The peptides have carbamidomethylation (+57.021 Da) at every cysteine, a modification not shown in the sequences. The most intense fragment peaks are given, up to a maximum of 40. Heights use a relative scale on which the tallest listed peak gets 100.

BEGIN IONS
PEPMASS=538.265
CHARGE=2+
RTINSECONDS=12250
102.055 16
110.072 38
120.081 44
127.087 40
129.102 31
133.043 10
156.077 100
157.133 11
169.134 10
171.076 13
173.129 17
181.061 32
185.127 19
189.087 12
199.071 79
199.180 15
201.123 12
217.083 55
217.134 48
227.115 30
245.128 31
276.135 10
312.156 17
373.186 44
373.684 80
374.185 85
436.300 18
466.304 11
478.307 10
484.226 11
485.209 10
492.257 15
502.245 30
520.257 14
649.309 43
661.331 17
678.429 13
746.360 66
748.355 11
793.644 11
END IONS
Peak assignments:
* 156.077 = y1 +H
* 227.115 = y2 +A
* 374.185 = y3 +F
* 502.245 = y4 +Q
* 649.309 = y5 +F
* 746.360 = y6 +P
* 373.684 = y6²⁺
* 217.083 = b2 +ES
* 485.209 = y4-NH3
* 199.071 = b2-H2O
* 312.156 = b3-H2O
* 102.055 = a1
* 189.087 = a2
* 173.129 = internal SL-CO
* 201.123 = internal SL
* 217.134 = internal PF-CO
* 245.128 = internal PF
* 276.135 = internal FQ
* 373.186 = internal PFQ
* 520.257 = internal PFQF
* 110.072 = imm. H
* 120.081 = imm. F
Top candidate: ESLPFQFAH 0.99
Formula: C51H70N12O14
Theoretical neutral mass: 1074.5134 Da
Explained intensity: 75%
Taxon: Homo sapiens
Observed mass: 1074.515 Da

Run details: Organism: Homo sapiens. Conditions of this sample: material: formalin-fixed paraffin-embedded tumor tissue; clinical group: diffuse large B-cell lymphoma; mixed: patient tumor and super-SILAC cell line standard; extract: tryptic peptides, strong anion exchange fractionation. The fragments were produced by HCD.